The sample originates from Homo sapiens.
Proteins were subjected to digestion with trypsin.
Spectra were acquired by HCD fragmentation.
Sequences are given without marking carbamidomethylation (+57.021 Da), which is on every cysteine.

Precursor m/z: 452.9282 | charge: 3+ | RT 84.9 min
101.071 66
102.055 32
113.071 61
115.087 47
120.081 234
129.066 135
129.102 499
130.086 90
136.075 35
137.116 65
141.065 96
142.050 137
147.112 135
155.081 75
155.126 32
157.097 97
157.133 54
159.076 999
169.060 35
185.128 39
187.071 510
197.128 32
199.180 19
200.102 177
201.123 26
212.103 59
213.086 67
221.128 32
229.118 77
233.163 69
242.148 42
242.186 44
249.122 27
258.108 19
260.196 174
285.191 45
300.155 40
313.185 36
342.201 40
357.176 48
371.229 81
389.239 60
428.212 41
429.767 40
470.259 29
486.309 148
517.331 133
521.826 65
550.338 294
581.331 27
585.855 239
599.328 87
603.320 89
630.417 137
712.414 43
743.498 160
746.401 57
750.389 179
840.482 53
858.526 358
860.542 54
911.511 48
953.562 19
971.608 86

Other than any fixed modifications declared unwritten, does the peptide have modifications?
Yes, it bears deamidation on N1.

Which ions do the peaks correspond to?
147.11 y(1)+ +K; 260.20 y(2)+ +L; 389.24 y(3)+ +E; 517.33 y(4)+ +K; 630.42 y(5)+ +L; 743.50 y(6)+ +L; 858.53 y(7)+ +D; 429.77 y(7)++; 971.61 y(8)+ +L; 486.31 y(8)++; 521.83 y(9)++ +A; 550.34 y(10)++ +G; 585.86 y(11)++ +A; 187.07 b(2)+ +N[Deamidated]A; 258.11 b(3)+ +A; 129.10 y(1)-H2O+; 130.09 y(1)-NH3+; 242.19 y(2)-H2O+; 371.23 y(3)-H2O+; 169.06 b(2)-H2O+; 159.08 a(2)+; 101.07 int. AG-CO; 129.07 int. AG; 157.13 int. AL-CO; 185.13 int. AL; 200.10 int. AAG; 201.12 int. LD-CO; 229.12 int. LD; 242.15 int. GAL; 300.16 int. ALD; 313.19 int. AGAL; 342.20 int. LDL; 357.18 int. GALD; 102.06 imm E

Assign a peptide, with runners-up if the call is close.
N[Deamidated]AAGALDLLKELK
Certainty: high
Alternative assignments: -